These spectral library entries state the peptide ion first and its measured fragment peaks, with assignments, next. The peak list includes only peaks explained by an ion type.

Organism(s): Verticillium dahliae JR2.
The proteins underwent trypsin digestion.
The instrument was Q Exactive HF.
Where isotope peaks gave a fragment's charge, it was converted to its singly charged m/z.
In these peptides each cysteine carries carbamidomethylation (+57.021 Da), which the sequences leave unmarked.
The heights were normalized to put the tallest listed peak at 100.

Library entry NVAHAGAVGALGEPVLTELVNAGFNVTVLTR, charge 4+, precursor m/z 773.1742
214.118 7 b2
215.139 2 LT internal
227.102 2 EP internal
231.097 6 TE internal
242.150 1 GAL internal
243.109 1 NAG internal
262.118 4 FN internal
276.167 7 y2
284.124 4 GEP internal
299.172 1 AGAV internal
300.154 6 LGE internal
310.211 12 PVL internal
319.139 1 GFN internal
326.169 2 EPV internal
344.180 7 LTE internal
380.689 2 b9-17^2
389.202 4 b9^2
389.250 18 y3
411.259 4 PVLT internal
416.210 1 b10-17^2
422.214 5 b4
443.250 1 VLTE internal
457.265 2 LTEL internal
488.319 13 y4
493.252 5 b5
509.773 2 b12^2
540.305 14 PVLTE internal
550.274 5 b6
589.367 51 y5
593.311 2 a7
603.289 1 b7-18
621.309 16 b7
653.387 17 PVLTEL internal
688.437 15 y6
693.394 1 y13-18^2
720.379 19 b8
770.409 1 b17-18^2
777.399 30 b9
785.452 1 y7-17
802.479 34 y7
820.440 7 a10
831.419 1 b10-17
848.437 100 b10
932.512 2 y8-17
944.505 2 b11-17
949.541 24 y8
961.521 30 b11
989.535 2 y9-17
1006.569 73 y9
1018.539 14 b12
1077.609 23 y10
1119.594 1 a13
1130.565 1 b13-17
1147.588 43 b13
1174.619 8 y11-17
1191.645 58 y11
1273.687 2 y12-17
1290.706 25 y12
1301.670 2 b27^2
1403.797 9 y13
1532.828 6 y14
1633.882 7 y15
1746.965 2 y16
Probability: 99%

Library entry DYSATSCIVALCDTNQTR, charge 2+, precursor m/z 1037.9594
175.119 6 y1
242.114 4 SAT-18 internal
246.127 2 CI-28 internal
248.069 3 SC internal
251.103 16 a2
260.125 4 SAT internal
274.121 2 CI internal
276.167 6 y2
279.098 10 b2
348.119 22 b3-18
361.153 4 SCI internal
366.130 9 b3
404.224 3 y3
419.155 13 b4-18
437.167 4 b4
460.220 2 SCIV internal
462.199 2 TSCI internal
510.219 3 a5
518.271 6 y4
520.202 7 b5-18
538.214 9 b5
607.234 7 b6-18
619.317 22 y5
625.245 3 b6
734.342 16 y6
767.266 5 b7-18
785.275 4 b7
877.342 2 y7-17
880.350 4 b8-18
894.373 61 y7
898.366 4 b8
990.427 1 y8-17
997.419 2 b9
1007.458 50 y8
1050.447 2 b10-18
1061.459 3 y9-17
1068.460 2 b10
1078.495 100 y9
1177.562 74 y10
1290.644 27 y11
1450.672 29 y12
1537.707 37 y13
1638.757 20 y14
Probability: 99%

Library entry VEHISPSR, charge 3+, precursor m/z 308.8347
70.066 15 immonium P
72.081 100 immonium V
84.045 1 immonium E-18
86.097 33 immonium L/I
102.055 1 immonium E
110.072 29 immonium H
112.087 3 immonium R-17
157.096 2 SP-28 internal
157.109 1 y1-18
158.092 4 y1-17
175.119 22 y1
180.105 6 y3^2
185.091 1 SP internal
201.123 5 a2
223.155 7 HI-28 internal
239.114 4 EH-28 internal
245.124 2 y2-17
249.098 51 EH-18 internal
251.149 5 HI internal
262.151 14 y2
267.109 38 EH internal
338.180 3 a3
341.192 5 y3-18
342.176 7 y3-17
348.166 4 b3-18
348.694 8 y6^2
359.204 51 y3
362.182 8 EHI-18 internal
366.177 27 b3
380.192 6 EHI internal
413.211 2 y7^2
428.226 1 y4-18
429.208 2 y4-17
446.235 52 y4
467.221 5 EHIS internal
541.311 4 y5-18
559.319 47 y5
807.409 9 y7-18
Probability: 99%

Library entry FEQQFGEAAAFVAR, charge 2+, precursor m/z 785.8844
120.081 39 immonium F
175.119 20 y1
229.128 5 y2-17
246.156 10 y2
249.123 24 a2
277.118 23 b2
334.138 5 FGE internal
345.224 9 y3
387.167 11 b3-18
405.177 18 b3
492.295 13 y4
515.224 4 b4-18
533.236 10 b4
563.330 15 y5
634.369 22 y6
680.300 2 b5
705.405 39 y7
817.414 4 y8-17
834.446 13 y8
891.468 100 y9
1038.538 86 y10
1148.580 4 y11-18
1166.599 33 y11
1276.645 26 y12-18
1277.621 8 y12-17
Probability: 99%

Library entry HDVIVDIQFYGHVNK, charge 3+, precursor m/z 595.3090
129.103 15 y1-18
130.086 4 y1-17
136.076 18 immonium Y
147.113 9 y1
167.093 1 GH-28 internal
185.165 4 VI-28 internal
187.108 1 DV-28 internal
195.087 5 GH internal
201.124 9 DI-28 internal
213.160 3 VI internal
215.103 10 DV internal
229.119 3 DI internal
237.134 4 HV internal
242.150 4 IQ internal
244.130 1 y2-17
253.094 26 b2
261.155 13 y2
294.157 8 GHV internal
328.186 9 DVI internal
331.171 6 b6-18^2
334.151 9 b3-18
352.162 30 b3
358.151 9 YGH internal
360.227 6 y3
396.716 3 b7^2
408.196 1 GHVN internal
427.257 2 DVIV internal
432.719 1 y7^2
437.253 5 a4
457.220 7 YGHV internal
465.247 45 b4
497.284 7 y4
505.220 8 FYGH internal
554.304 22 y5
564.315 19 b5
661.330 5 b6-18
679.342 100 b6
700.346 2 y6-17
717.367 26 y6
792.431 12 b7
847.403 2 y7-17
864.437 38 y7
920.486 13 b8
975.469 17 y8-17
992.492 5 y8
1105.580 1 y9
1220.604 1 y10
Probability: 99%

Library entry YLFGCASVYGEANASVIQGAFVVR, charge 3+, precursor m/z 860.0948
185.165 2 VI-28 internal
186.087 9 AN internal
187.071 7 GE internal
187.108 4 SV internal
213.160 2 VI internal
242.150 6 IQ internal
249.160 22 a2
257.124 4 ANA internal
258.107 4 GEA internal
274.187 7 y2
277.155 20 b2
350.133 7 YGE internal
373.253 7 y3
436.162 2 FGCA internal
520.324 14 y4
591.367 8 y5
648.384 75 y6
712.317 7 b6
759.418 9 y15^2
776.443 74 y7
781.331 2 b7-18
799.352 4 b7
870.422 3 a8
880.397 8 b8-18
889.526 100 y8
898.409 11 b8
988.596 30 y9
1061.474 6 b9
1069.522 6 y21-17^2
1075.626 44 y10
1146.669 10 y11
1260.700 10 y12
1318.575 4 b12
1503.650 7 b14
Probability: 99%